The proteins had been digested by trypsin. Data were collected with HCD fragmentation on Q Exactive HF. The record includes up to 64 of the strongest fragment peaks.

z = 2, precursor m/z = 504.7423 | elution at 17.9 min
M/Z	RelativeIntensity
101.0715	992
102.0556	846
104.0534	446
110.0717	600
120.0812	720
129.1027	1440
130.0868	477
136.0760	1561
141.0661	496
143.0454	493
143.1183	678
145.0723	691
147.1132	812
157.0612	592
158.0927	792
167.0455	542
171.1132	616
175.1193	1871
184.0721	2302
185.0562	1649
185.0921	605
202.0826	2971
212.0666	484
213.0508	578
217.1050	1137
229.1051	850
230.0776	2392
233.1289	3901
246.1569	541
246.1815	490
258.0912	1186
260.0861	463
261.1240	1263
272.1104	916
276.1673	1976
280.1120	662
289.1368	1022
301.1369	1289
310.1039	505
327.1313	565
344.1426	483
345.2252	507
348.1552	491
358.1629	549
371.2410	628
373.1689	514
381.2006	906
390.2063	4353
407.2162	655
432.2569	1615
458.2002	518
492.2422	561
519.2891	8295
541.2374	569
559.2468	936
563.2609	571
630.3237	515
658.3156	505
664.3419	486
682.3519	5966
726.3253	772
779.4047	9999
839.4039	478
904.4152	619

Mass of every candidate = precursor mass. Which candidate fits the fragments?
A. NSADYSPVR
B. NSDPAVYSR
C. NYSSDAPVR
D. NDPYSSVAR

Candidate D.

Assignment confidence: 0.99
Fragment ions: 175.1193 y1, 246.1569 y2, 345.2252 y3, 432.2569 y4, 519.2891 y5, 682.3519 y6, 779.4047 y7, 390.2063 y7 2+, 230.0776 b2, 327.1313 b3, 158.0927 y1-NH3, 664.3419 y6-H2O, 381.2006 y7-H2O 2+, 212.0666 b2-H2O, 213.0508 b2-NH3, 310.1039 b3-NH3, 202.0826 a2, 143.1183 int. VA-CO, 171.1132 int. VA, 233.1289 int. PY-CO, 261.1240 int. PY, 348.1552 int. PYS, 136.0760 Y immonium